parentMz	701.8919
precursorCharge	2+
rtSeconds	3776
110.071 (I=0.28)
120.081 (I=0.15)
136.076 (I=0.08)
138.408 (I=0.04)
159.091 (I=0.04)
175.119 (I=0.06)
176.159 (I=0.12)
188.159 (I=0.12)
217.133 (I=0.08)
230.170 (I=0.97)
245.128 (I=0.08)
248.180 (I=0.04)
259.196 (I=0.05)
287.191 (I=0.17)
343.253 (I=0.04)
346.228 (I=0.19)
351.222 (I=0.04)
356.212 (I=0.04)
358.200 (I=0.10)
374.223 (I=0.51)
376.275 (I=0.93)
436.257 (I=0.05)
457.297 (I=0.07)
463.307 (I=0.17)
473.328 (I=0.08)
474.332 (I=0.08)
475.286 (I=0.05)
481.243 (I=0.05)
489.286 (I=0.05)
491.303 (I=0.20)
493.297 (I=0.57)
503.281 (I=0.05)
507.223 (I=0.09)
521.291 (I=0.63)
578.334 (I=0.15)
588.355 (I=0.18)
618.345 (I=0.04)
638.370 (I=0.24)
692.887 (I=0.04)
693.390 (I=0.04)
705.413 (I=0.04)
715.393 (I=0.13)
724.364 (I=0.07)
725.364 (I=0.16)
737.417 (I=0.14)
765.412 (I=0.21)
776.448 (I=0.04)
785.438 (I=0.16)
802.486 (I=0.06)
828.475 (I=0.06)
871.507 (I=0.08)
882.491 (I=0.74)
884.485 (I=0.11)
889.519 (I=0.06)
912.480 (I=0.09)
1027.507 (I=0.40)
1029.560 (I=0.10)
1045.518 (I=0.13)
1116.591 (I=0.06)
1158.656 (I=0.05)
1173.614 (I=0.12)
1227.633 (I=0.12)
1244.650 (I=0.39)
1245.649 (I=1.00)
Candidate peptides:
1. [+229.1629]-GSFPFFDK[+229.1629], 99%
Explained intensity: 62%
Bond coverage: 7 of 7
Protein: Cytochrome P450, family 2, subfamily c, polypeptide 69 (Cyp2c69, E9PXC3)
Ion assignments: 120.081 imm F, 217.133 internal FP-CO, 230.170 intact tag, 245.128 internal FP, 259.196 a1, 287.191 b1, 346.228 a2, 356.212 b2-H2O, 374.223 b2, 376.275 y1, 491.303 y2, 493.297 a3, 503.281 b3-H2O, 507.223 internal PFFD, 521.291 b3, 618.345 b4, 638.370 y3, 692.887 prec-H2O++, 693.390 prec-H2O++ isotope, 737.417 a5, 765.412 b5, 785.438 y4, 882.491 y5, 884.485 a6, 912.480 b6, 1027.507 b7, 1029.560 y6, 1116.591 y7
Likely co-fragmented peptide: [+229.1629]-GTTVITSLSSVLHDSK[+229.1629], 3+, precursor 701.74. Ions: 463.307 y2, 489.286 b3, 578.334 y3, 588.355 b4, 715.393 y4, 802.486 b6, 828.475 y5, 889.519 b7

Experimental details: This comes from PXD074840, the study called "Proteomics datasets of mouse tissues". This sample is of Mus musculus origin. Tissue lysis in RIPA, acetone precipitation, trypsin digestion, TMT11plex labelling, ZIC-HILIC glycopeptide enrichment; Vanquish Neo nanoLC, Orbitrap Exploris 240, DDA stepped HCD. Conditions of this sample: strain: C57BL/6N; sex: male and female mixed in TMT set. The peptides result from digestion with trypsin. How were the spectra acquired? On Orbitrap Exploris 240, using HCD.